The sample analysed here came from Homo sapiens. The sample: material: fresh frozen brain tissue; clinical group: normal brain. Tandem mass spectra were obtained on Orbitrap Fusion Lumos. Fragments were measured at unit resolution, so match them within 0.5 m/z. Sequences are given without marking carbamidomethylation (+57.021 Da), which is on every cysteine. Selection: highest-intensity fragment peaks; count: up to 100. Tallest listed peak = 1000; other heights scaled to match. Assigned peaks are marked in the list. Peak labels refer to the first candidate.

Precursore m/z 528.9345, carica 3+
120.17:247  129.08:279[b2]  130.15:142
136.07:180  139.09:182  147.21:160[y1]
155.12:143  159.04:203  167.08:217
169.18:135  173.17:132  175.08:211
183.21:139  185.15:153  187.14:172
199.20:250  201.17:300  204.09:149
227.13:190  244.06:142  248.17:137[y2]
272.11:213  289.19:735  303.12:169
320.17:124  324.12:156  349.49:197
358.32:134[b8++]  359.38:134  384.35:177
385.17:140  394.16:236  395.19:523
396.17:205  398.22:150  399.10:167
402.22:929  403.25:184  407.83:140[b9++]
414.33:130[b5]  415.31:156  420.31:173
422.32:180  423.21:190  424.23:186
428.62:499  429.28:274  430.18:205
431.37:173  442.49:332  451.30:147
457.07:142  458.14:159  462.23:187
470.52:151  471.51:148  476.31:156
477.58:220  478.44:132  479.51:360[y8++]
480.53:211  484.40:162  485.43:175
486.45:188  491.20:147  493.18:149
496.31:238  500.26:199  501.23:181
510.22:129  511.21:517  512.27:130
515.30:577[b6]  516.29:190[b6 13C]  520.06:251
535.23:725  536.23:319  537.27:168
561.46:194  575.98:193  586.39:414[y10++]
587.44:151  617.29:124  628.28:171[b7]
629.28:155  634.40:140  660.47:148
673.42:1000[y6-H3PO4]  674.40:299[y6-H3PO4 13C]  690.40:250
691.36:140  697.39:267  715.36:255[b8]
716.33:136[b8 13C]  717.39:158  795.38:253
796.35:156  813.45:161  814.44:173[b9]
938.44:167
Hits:
1. GALGDTLSVLQT(ph)TTK (75%)
2. GALGDTLSVLQTT(ph)TK (20%)
Measured neutral mass: 1583.782 Da